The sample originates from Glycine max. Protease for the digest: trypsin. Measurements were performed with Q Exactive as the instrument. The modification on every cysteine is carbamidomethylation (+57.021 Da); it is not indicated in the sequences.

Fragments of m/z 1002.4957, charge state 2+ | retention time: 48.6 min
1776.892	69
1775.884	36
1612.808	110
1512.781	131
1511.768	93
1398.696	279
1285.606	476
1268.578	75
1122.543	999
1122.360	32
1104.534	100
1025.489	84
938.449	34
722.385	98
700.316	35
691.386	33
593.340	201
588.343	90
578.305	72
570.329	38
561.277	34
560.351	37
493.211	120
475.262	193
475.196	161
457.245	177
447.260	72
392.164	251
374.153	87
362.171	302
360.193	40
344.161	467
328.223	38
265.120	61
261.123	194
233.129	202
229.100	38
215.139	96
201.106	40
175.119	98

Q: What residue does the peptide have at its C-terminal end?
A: Residue: arginine (R).

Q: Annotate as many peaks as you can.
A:
ion	m/z
y1+ +R	175.119
y5+	593.340
y6+ +E	722.385
y8+ +SE	938.449
y9+ +S	1025.489
y10+ +P	1122.543
y11+ +Y	1285.606
y12+ +L	1398.696
y13+ +L	1511.768
y14+ +T	1612.808
y15+ +Y	1775.884
b2+ +MP	229.100
b3+ +Y	392.164
b4+ +T	493.211
y10-H2O+	1104.534
y11-NH3+	1268.578
b3-H2O+	374.153
b4-H2O+	475.196
a2+	201.106
TL internal	215.139
PY-CO internal	233.129
PY internal	261.123
YT internal	265.120
TLL internal	328.223
PYT-H2O internal	344.161
PYT internal	362.171
PYTLL internal	588.343
y13+ isotope	1512.781
y15+ isotope	1776.892

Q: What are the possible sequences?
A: {"MPYTLLYPSSEEGLTFR": "firm"}